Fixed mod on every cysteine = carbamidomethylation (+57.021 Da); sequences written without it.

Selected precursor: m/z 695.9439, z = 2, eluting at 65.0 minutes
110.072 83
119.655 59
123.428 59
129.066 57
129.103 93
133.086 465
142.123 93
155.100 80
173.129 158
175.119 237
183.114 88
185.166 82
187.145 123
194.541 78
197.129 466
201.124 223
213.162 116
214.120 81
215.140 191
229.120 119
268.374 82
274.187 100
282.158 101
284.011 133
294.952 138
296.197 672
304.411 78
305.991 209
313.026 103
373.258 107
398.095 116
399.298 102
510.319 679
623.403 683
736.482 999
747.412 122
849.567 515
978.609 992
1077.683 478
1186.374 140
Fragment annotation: 110.07 (immonium H); 173.13 (a2); 175.12 (y1); 183.11 (b2-18); 185.17 (int LV-28); 201.12 (b2); 213.16 (int LV); 229.12 (int VE); 274.19 (y2); 296.20 (b3-18); 373.26 (y3); 510.32 (y4); 623.40 (y5); 736.48 (y6); 849.57 (y7); 978.61 (y8); 1077.68 (y9)
Proposed sequence: LSLVEIILHVVR
ID confidence: almost certain
Formula: C65H115N17O16; Calculated monoisotopic mass: 1389.8708 Da; Precursor error: +1.8 ppm; Neutral mass: 1389.873 Da; Stretches of unproven order: L1-S2

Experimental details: Sampled organism(s): Homo sapiens. MS2 fragmentation method: HCD.